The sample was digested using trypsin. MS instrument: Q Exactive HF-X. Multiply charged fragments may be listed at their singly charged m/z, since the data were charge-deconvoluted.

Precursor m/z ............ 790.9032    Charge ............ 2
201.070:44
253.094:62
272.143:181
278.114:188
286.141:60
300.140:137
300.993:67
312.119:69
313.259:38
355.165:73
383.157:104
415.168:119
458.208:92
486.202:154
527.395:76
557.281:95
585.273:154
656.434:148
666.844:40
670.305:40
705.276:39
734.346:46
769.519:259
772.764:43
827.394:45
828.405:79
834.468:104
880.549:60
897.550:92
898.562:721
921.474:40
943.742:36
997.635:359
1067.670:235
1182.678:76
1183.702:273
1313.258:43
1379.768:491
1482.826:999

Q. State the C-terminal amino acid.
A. Residue: lysine (K).

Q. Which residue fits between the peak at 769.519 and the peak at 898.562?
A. Subtraction gives 129.043, which matches the residue mass of glutamate (E) (129.043).

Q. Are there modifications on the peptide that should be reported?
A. Yes. To report: phosphorylation on S2, a heavy SILAC label on R12 and a SILAC label on K13.

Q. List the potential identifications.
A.
  MS[Phospho]VDAVEIETLR[Label:13C(6)]K[Label:2H(4)] (0.99)

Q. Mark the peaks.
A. y(2) (313.26); y(4) (527.40); y(5) (656.43); y(6) (769.52); y(7) (898.56); y(8) (997.64); y(10) (1183.70); y(7)-H2O (880.55); b(2)-H3PO4 (201.07); b(3)-H3PO4 (300.14); b(4)-H3PO4 (415.17); b(5)-H3PO4 (486.20); b(6)-H3PO4 (585.27); b(8)-H3PO4 (827.39); b(12)-H3PO4++ (666.84); internal VDA (286.14)

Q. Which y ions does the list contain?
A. y2, y4, y5, y6, y7, y8 and y10.